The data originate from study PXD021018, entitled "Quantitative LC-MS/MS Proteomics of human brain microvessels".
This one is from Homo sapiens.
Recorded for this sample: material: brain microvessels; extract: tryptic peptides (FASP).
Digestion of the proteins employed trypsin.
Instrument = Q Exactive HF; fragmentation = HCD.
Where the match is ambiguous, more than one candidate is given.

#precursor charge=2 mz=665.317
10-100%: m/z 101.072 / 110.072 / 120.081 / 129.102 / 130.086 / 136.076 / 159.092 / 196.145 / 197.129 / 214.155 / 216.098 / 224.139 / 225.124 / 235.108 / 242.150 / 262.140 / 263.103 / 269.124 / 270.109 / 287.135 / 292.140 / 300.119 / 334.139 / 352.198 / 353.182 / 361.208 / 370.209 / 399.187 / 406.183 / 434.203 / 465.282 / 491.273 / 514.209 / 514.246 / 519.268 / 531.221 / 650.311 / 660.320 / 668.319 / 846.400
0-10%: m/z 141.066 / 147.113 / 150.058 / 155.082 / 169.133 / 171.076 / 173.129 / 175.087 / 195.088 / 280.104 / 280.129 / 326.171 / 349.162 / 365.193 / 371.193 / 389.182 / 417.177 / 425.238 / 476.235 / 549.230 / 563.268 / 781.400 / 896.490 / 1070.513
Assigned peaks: 110.072 imm. H | 120.081 imm. F | 150.058 y(1)+ | 235.108 a(2)+ | 263.103 b(2)+ | 269.124 internal ANT-H2O | 287.135 internal ANT | 292.140 internal PGH | 334.139 b(3)+ | 349.162 internal PGHG | 365.193 internal HGGI | 406.183 internal PGHGG | 434.203 internal FANT | 514.246 y(5)+ | 519.268 internal PGHGGI | 531.221 b(5)-H2O+ | 549.230 b(5)+ | 668.319 y(7)+ | 781.400 y(8)+
Suggested sequence: DFANTIPGHGGIM (near certain)
PTMs: none; Theoretical neutral mass: 1328.6183 Da; Intensity explained: 41%; Bonds covered: 6 of 12; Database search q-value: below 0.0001